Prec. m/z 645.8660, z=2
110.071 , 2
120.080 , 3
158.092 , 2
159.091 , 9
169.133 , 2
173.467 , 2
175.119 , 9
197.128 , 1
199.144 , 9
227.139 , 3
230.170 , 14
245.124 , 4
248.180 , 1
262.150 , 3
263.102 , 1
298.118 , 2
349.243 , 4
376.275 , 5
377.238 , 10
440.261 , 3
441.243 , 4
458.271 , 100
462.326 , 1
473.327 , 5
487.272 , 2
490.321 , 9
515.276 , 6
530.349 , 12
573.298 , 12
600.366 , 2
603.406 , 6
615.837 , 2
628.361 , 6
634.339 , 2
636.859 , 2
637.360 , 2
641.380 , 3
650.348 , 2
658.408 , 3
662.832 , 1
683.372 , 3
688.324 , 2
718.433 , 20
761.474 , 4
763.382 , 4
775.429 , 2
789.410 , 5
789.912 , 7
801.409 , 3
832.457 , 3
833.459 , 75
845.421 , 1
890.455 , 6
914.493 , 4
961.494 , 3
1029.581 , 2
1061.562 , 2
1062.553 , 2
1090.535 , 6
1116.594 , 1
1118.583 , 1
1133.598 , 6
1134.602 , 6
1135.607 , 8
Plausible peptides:
1. [+229.1629]-FLLDDPVSR - confident
Modified residues: a TMT 6/10/11-plex tag on the N-terminus
Elemental formula: C56[13C]4H96N13[15N]O17
Backbone bonds with an ion: 7 of 8
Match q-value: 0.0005
Stretches of unproven order: P6-V7
Identified fragments: 120.080 (F immonium); 158.092 (y1-NH3); 169.133 (int(PV-CO)); 175.119 (y1); 197.128 (int(PV)); 230.170 (whole tag); 245.124 (y2-NH3); 262.150 (y2); 349.243 (a1); 377.238 (b1); 440.261 (y4-H2O); 441.243 (y4-NH3); 458.271 (y4); 462.326 (a2); 490.321 (b2); 573.298 (y5); 603.406 (b3); 636.859 (precursor-H2O 2+); 637.360 (precursor-H2O 2+ 13C); 688.324 (y6); 718.433 (b4); 801.409 (y7); 833.459 (b5); 914.493 (y8); 1029.581 (b7)
Probable co-eluting peptide: [+229.1629]-GNNIFDAEWQGPK[+229.1629] (3+, m/z 645.35): 376.275 (y1); 473.327 (y2); 515.276 (b3); 530.349 (y3); 628.361 (b4); 658.408 (y4); 775.429 (b5); 890.455 (b6); 961.494 (b7); 1090.535 (b8)

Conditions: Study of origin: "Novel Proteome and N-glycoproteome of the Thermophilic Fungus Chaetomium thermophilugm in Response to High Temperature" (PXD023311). Sample origin: Thermochaetoides thermophila. The sample: strain: CGMCC 3.17990; material: mycelium; medium: CCM medium; time: 3 days growth; temperature: 30, 50 and 55 °C mixed in one TMT set; fraction: 2. Enzyme used for proteolysis: trypsin. The mass spectrometer used was Q Exactive Plus, with HCD as the fragmentation method.